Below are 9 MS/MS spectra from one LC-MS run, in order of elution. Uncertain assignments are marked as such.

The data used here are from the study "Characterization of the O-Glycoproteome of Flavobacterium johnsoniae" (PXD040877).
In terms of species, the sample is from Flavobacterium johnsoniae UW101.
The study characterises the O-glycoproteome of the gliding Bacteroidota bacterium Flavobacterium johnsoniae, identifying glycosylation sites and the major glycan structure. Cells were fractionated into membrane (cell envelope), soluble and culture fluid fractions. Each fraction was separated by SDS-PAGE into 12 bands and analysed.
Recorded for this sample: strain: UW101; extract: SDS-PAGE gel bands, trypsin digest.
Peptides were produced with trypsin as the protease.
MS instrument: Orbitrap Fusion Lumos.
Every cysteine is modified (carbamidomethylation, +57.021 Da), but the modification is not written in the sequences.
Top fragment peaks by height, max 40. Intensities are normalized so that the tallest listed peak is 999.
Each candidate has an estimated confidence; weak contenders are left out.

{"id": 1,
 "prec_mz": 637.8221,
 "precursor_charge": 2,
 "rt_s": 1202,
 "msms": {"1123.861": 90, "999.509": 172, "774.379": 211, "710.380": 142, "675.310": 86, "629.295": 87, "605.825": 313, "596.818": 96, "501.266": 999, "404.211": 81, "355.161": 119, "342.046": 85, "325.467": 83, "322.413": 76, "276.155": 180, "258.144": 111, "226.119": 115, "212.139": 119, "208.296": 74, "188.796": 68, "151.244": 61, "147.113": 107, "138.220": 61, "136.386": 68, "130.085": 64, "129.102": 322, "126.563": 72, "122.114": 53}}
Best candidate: KM[+15.9949]N[+0.9840]GQVVPQEK (confidence 90%)
Precursor mass error: -3.1 ppm
Species: Flavobacterium johnsoniae
Measured neutral mass: 1273.630 Da
Residues whose order the peaks leave open: K1-V6
Interpreted peaks:
129.102	y1-H2O
130.085	y1-NH3
147.113	y1
212.139	b2-CH4SO
226.119	PQ internal
258.144	y2-H2O
276.155	y2
355.161	PQE internal
404.211	y3
501.266	y4
605.825	prec-CH4SO++
675.310	b6
710.380	b7-CH4SO
774.379	b7

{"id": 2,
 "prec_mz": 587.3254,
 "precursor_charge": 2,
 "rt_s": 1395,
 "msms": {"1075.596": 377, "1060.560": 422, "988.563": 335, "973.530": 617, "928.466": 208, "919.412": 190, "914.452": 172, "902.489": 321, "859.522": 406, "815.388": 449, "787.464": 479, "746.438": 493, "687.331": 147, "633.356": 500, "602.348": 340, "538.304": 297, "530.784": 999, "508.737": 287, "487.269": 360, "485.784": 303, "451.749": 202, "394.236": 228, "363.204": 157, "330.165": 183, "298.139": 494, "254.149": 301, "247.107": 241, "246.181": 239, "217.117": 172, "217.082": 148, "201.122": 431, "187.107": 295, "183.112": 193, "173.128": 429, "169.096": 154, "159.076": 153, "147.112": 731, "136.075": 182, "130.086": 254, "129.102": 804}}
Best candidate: LSAN[+0.9840]GKDQIVK (confidence 99%)
Precursor mass error: -3.3 ppm
Species: Flavobacterium johnsoniae
Measured neutral mass: 1172.636 Da
Residues whose order the peaks leave open: G5-K6
Interpreted peaks:
129.102	y1-H2O
130.086	y1-NH3
147.112	y1
159.076	SA internal
173.128	a2
183.112	b2-H2O
201.122	b2
246.181	y2
254.149	b3-H2O
394.236	y7++
451.749	y8++
487.269	y9++
530.784	y10++
602.348	y5
687.331	b7
787.464	y7
815.388	b8
902.489	y8
928.466	b9
973.530	y9
1060.560	y10

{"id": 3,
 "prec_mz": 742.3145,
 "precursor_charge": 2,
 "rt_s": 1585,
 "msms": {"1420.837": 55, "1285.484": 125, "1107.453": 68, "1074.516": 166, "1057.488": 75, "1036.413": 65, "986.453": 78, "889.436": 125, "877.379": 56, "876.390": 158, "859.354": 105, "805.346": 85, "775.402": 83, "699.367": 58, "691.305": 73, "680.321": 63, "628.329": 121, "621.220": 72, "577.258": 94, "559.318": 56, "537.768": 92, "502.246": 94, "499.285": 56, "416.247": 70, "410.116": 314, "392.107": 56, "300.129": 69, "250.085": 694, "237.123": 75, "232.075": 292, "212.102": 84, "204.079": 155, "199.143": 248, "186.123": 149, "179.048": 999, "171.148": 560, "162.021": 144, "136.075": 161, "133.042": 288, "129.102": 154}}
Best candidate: VVGKDEFNNACAC (confidence 99%)
Precursor mass error: -5.9 ppm
Species: Flavobacterium johnsoniae
Measured neutral mass: 1482.614 Da
Peptide ends: one end was not made by the enzyme
Residues whose order the peaks leave open: G3-D5
Interpreted peaks:
133.042	imm(C(cam))
171.148	a2
179.048	y1
186.123	GK internal
199.143	b2
232.075	y2-H2O
250.085	y2
300.129	NNA internal
392.107	y3-H2O
410.116	y3
499.285	b5
502.246	b9++
537.768	b10++
628.329	b6
775.402	b7
889.436	b8
986.453	b9-NH3
1057.488	b10-NH3
1074.516	b10
1285.484	y11

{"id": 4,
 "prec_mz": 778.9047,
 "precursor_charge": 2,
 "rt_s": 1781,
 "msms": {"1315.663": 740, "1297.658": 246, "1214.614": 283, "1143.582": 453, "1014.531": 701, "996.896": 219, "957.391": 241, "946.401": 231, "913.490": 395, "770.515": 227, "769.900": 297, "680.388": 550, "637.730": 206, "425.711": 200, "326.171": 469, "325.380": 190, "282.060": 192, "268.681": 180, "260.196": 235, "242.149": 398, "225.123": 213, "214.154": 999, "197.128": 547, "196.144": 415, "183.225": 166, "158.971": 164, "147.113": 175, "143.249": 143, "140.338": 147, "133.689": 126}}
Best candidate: QLTAETGTGW[+15.9949]HVIK (confidence 60%); else QLTAETGTGWH[+15.9949]VIK (confidence 5%)
Measured neutral mass: 1555.795 Da
Interpreted peaks for the leading candidate:
147.113	y1
214.154	a2
225.123	b2-NH3
242.149	b2
260.196	y2
326.171	b3-NH3
769.900	prec-H2O++
913.490	y8
1014.531	y9
1143.582	y10
1214.614	y11
1297.658	y12-H2O
1315.663	y12

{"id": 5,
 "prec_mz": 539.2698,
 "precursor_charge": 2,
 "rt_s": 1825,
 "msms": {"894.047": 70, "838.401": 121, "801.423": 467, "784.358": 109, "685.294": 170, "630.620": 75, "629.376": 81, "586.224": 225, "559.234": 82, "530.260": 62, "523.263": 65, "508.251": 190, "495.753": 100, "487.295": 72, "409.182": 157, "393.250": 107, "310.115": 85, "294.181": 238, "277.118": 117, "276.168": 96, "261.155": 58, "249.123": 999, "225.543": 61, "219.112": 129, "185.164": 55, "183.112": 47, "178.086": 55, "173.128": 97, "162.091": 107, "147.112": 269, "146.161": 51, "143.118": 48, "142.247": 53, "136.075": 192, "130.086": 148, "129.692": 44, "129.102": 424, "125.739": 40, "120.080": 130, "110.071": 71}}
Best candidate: [+26.0157]-SYGDHVVFK (confidence 75%)
Measured neutral mass: 1076.525 Da
Interpreted peaks:
110.071	imm(H)
120.080	imm(F)
129.102	y1-H2O
130.086	y1-NH3
136.075	imm(Y)
147.112	y1
249.123	a2
276.168	y2-H2O
277.118	b2
294.181	y2
310.115	GDH internal
393.250	y3
409.182	GDHV internal
530.260	prec-H2O++
586.224	b5
629.376	y5
685.294	b6
784.358	b7
801.423	y7

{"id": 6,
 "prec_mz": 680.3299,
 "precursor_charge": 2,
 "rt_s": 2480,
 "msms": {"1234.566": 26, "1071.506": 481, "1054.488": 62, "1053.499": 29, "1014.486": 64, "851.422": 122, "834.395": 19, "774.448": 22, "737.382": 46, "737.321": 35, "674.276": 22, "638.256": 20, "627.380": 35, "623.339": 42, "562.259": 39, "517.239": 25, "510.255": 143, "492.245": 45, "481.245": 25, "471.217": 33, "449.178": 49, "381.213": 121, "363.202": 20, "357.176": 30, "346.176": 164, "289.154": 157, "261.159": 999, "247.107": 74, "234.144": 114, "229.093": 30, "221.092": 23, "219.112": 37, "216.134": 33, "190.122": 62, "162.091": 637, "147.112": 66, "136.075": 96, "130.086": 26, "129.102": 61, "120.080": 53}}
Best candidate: [+26.0157]-VYGYNNIEFSK (confidence 80%)
Measured neutral mass: 1358.645 Da
Interpreted peaks:
120.080	imm(F)
129.102	y1-H2O
130.086	y1-NH3
136.075	imm(Y)
147.112	y1
216.134	y2-H2O
221.092	YG internal
229.093	NN internal
234.144	y2
261.159	a2
289.154	b2
346.176	b3
357.176	NIE internal
363.202	y3-H2O
381.213	y3
449.178	GYNN internal
471.217	NNIE internal
492.245	y4-H2O
510.255	y4
623.339	y5
737.321	b6
737.382	y6
834.395	y7-NH3
851.422	y7
1014.486	y8
1053.499	y9-H2O
1054.488	y9-NH3
1071.506	y9
1234.566	y10

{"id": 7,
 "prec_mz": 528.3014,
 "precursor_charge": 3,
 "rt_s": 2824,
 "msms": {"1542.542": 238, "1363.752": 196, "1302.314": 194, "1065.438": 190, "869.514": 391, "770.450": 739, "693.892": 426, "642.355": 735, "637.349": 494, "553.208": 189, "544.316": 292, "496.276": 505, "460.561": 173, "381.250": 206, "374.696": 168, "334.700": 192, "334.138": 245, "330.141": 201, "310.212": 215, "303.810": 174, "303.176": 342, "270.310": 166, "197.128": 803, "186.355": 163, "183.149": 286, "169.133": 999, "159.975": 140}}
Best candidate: [+26.0157]-VALADFAVKLPEQR (confidence 90%)
Precursor mass error: -3.5 ppm
Species: Flavobacterium johnsoniae
Measured neutral mass: 1581.882 Da
Residues whose order the peaks leave open: V1-A2, F6-A7, L10-E12, Q13-R14
Interpreted peaks:
169.133	a2
197.128	b2
303.176	y2
310.212	b3
334.138	ADF internal
381.250	b4
496.276	b5
544.316	y9++
637.349	y11++
642.355	y5
693.892	y12++
770.450	y6
869.514	y7

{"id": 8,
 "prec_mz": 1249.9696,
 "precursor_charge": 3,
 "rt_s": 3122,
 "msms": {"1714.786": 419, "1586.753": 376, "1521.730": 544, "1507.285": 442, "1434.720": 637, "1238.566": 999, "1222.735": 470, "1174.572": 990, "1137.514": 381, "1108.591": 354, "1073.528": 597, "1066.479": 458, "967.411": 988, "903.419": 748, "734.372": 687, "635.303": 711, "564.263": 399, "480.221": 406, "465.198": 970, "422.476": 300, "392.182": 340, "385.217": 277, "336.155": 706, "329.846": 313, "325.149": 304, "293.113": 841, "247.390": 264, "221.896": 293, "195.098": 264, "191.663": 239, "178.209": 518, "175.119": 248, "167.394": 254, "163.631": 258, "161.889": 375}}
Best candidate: TAYEVAVLEQEKAVVQFKQSFITAVGEVSDAM[+15.9949]SR with an M+1 precursor (confidence 90%)
Species: Flavobacterium johnsoniae
Measured neutral mass: 3746.887 Da (M+1 peak)
Residues whose order the peaks leave open: T1-Y3, L8-I22, G26-D30, A31-S33
Interpreted peaks:
175.119	y1
293.113	YE internal
336.155	b3
392.182	YEV internal
465.198	b4
480.221	y4
564.263	b5
635.303	b6
734.372	b7
903.419	y9-CH4SO
967.411	y9
1066.479	y10
1073.528	y11-CH4SO
1137.514	y11
1174.572	y12-CH4SO
1238.566	y12
1434.720	y14-CH4SO

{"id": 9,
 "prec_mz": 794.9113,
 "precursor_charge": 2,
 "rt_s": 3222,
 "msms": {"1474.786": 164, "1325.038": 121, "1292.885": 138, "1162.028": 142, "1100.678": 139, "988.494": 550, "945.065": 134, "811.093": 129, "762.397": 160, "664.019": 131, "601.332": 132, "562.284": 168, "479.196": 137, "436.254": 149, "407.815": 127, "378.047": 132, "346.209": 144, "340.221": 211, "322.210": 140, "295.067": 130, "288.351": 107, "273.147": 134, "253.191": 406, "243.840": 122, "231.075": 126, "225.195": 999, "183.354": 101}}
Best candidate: [+26.0157]-ILSNFPESLTDAQK (confidence 40%)
Measured neutral mass: 1587.808 Da
Interpreted peaks:
225.195	a2
253.191	b2
322.210	b3-H2O
340.221	b3
346.209	y3
436.254	b4-H2O
562.284	y5
601.332	b5
762.397	y7
988.494	y9